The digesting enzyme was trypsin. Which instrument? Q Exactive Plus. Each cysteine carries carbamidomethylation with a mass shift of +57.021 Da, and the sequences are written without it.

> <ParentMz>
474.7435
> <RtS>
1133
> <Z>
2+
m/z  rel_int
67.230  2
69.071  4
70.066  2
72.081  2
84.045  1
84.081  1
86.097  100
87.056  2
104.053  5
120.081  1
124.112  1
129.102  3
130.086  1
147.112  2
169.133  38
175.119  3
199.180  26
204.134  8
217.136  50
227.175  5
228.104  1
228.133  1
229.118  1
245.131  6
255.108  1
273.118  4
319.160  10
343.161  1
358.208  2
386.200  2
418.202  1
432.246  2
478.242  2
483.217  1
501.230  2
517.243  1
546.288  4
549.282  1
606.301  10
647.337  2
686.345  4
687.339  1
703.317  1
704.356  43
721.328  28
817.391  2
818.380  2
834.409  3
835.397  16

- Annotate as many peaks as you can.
  immonium K-NH3 = 84.081, immonium L/I = 86.097, immonium N = 87.056, immonium M = 104.053, y(1)-H2O = 129.102, y(1)-NH3 = 130.086, y(1) = 147.112, y(2) = 204.134, a(2) = 217.136, int(NI) = 228.133, int(ID) = 229.118, b(2) = 245.131, int(GTN-H2O) = 255.108, int(GTN) = 273.118, y(3) = 319.160, int(NID) = 343.161, int(GTNI) = 386.200, y(8)++ = 418.202, y(4) = 432.246, b(5) = 517.243, y(5) = 546.288, y(6) = 647.337, y(7)-H2O = 686.345, y(7) = 704.356, y(8)-H2O = 817.391, y(8) = 835.397

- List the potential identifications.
  IMGTNIDGK, 99%

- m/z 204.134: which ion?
  The ion at m/z 204.134 is y(2), corresponding to the last 2 residues (GK), charge 1+.

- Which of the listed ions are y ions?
  y1, y2, y3, y4, y5, y6, y7 and y8.